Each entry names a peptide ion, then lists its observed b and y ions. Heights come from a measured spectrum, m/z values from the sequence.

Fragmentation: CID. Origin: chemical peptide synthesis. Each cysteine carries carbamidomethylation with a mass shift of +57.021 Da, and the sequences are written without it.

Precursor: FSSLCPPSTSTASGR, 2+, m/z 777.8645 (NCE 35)
390.21	1	y4
435.22	1	b4
480.74	6	y10^2
491.26	1	y5
560.76	9	y11^2
578.29	7	y6
595.25	14	b5
660.81	2	y13^2
679.34	3	y7
692.31	2	b6
704.33	3	y14^2
766.37	2	y8
863.42	5	y9
876.39	1	b8
960.47	100	y10
977.44	1	b9
1120.51	19	y11

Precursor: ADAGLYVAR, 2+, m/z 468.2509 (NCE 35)
175.12	3	y1
187.07	9	b2
246.16	11	y2
258.11	8	b3
311.19	2	y5^2
315.13	5	b4
345.22	24	y3
375.22	16	y7^2
428.21	46	b5
432.73	2	y8^2
508.29	100	y4
591.28	13	b6
621.37	14	y5
678.39	25	y6
690.35	8	b7
749.43	27	y7
761.38	4	b8

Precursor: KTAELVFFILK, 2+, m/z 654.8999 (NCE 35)
230.15	4	b2
260.20	10	y2
301.19	1	b3
373.28	5	y3
395.23	2	b7^2
430.23	4	b4
468.76	1	b8^2
520.35	13	y4
525.31	5	b9^2
543.31	9	b5
581.85	2	b10^2
590.85	1	y10^2
642.38	11	b6
667.42	24	y5
766.49	31	y6
789.45	10	b7
879.57	31	y7
936.52	17	b8
1008.61	17	y8
1049.60	34	b9
1079.65	59	y9
1162.69	39	b10
1180.70	100	y10

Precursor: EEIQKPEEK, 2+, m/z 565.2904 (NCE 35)
259.09	26	b2
276.16	46	y2
372.18	9	b3
379.71	5	y6^2
405.20	3	y3
436.25	69	y7^2
492.24	10	b8^2
500.24	8	b4
500.77	29	y8^2
502.25	100	y4
628.33	4	b5
630.35	60	y5
725.38	1	b6
758.40	39	y6
854.43	48	b7
871.49	26	y7
983.47	14	b8

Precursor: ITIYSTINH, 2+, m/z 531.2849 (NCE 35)
156.08	25	y1
215.14	37	b2
242.63	3	y4^2
270.12	5	y2
328.22	7	b3
367.68	2	y6^2
383.20	13	y3
424.22	28	y7^2
474.74	12	y8^2
484.25	18	y4
491.29	23	b4
571.28	63	y5
578.32	5	b5
679.37	3	b6
734.35	95	y6
847.43	100	y7
906.49	30	b8
948.48	10	y8

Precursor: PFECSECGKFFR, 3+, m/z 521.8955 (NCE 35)
175.12	2	y1
245.13	11	b2
322.19	4	y2
327.69	1	y5^2
374.17	5	b3
407.71	15	y6^2
469.26	12	y3
472.23	3	y7^2
515.74	13	y8^2
534.20	2	b4
595.76	33	y9^2
597.35	8	y4
621.23	2	b5
654.37	5	y5
660.28	100	y10^2
733.81	86	y11^2
750.28	3	b6
814.40	5	y6
1030.48	2	y8

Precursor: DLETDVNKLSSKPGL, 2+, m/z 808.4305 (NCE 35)
229.12	2	b2
286.18	45	y3
358.16	5	b3
414.27	11	y4
415.26	3	y8^2
459.21	3	b4
501.30	8	y5
521.82	4	y10^2
558.28	3	b10^2
574.24	7	b5
579.33	3	y11^2
588.34	29	y6
629.85	31	y12^2
665.85	2	b12^2
673.30	15	b6
694.38	22	y13^2
701.42	25	y7
714.37	5	b13^2
742.88	29	b14^2
750.92	33	y14^2
787.35	6	b7
829.51	10	y8
915.44	5	b8
943.56	29	y9
1028.53	34	b9
1042.63	21	y10
1115.56	14	b10
1157.65	12	y11
1202.59	11	b11
1258.70	11	y12
1330.68	100	b12
1387.74	3	y13

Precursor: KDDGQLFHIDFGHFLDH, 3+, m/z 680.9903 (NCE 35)
244.13	6	b2
271.10	5	y2
334.66	2	y5^2
359.16	3	b3
363.17	1	y6^2
384.19	3	y3
416.18	2	b4
436.71	9	y7^2
471.23	17	b8^2
494.22	3	y8^2
527.77	8	b9^2
531.26	9	y4
544.24	4	b5
550.76	10	y9^2
585.28	18	b10^2
619.29	15	y10^2
657.32	7	b6
658.82	14	b11^2
668.32	5	y5
687.33	1	b12^2
692.83	3	y11^2
725.34	8	y6
749.37	7	y12^2
755.86	10	b13^2
804.39	11	b7
813.40	4	y13^2
829.39	10	b14^2
841.91	24	y14^2
872.40	18	y7
885.93	7	b15^2
899.42	94	y15^2
941.45	7	b8
943.45	62	b16^2
956.93	100	y16^2
987.43	21	y8
1054.53	2	b9
1100.52	9	y9
1169.56	4	b10
1237.57	4	y10
1384.64	1	y11

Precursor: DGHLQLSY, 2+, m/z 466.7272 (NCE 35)
182.08	55	y1
269.11	48	y2
310.11	2	b3
376.19	22	b7^2
382.20	15	y3
423.20	3	b4
510.26	2	y4
551.26	23	b5
664.34	64	b6
751.37	100	b7

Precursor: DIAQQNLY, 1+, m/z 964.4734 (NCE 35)
428.21	2	b4
537.27	6	y4
556.27	7	b5
665.33	7	y5
670.32	10	b6
736.36	8	y6
783.40	100	b7

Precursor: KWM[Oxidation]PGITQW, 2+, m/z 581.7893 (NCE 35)
205.10	24	y1
315.18	11	b2
333.16	11	y2
415.72	4	b7^2
434.20	51	y3
462.22	94	b3
479.74	10	b8^2
547.29	8	y4
559.27	27	b4
604.31	2	y5
616.29	3	b5
701.36	100	y6
729.38	75	b6
830.42	15	b7
848.40	8	y7
958.48	49	b8

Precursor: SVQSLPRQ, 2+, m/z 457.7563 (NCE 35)
147.08	6	y1
187.11	4	b2
300.68	3	y5^2
303.18	3	y2
315.17	4	b3
364.71	39	y6^2
384.72	6	b7^2
400.23	100	y3
402.20	7	b4
414.24	3	y7^2
513.31	15	y4
515.28	32	b5
600.35	70	y5
612.34	8	b6
728.40	8	y6
768.44	9	b7

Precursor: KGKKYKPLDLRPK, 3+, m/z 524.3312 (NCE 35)
186.12	3	b2
244.17	4	y2
257.18	4	y4^2
314.22	8	b3
367.24	17	b6^2
400.27	4	y3
415.77	4	b7^2
419.76	56	y7^2
442.31	6	b4
472.31	22	b8^2
483.81	5	y8^2
513.35	94	y4
529.82	13	b9^2
565.34	10	y9^2
586.36	3	b10^2
605.38	16	b5
628.38	42	y5
629.39	38	y10^2
664.41	10	b11^2
693.43	10	y11^2
712.94	22	b12^2
721.95	100	y12^2
733.47	36	b6
741.46	14	y6
838.51	39	y7
966.61	3	y8
1058.64	4	b9
1129.67	3	y9

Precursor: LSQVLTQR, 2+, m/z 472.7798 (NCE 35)
175.12	12	y1
201.12	13	b2
259.16	4	y4^2
303.18	23	y2
329.18	22	b3
372.72	62	y6^2
404.23	91	y3
416.24	20	y7^2
428.25	48	b4
517.31	100	y4
541.33	37	b5
616.38	71	y5
642.38	7	b6
744.44	32	y6
770.44	7	b7
831.47	10	y7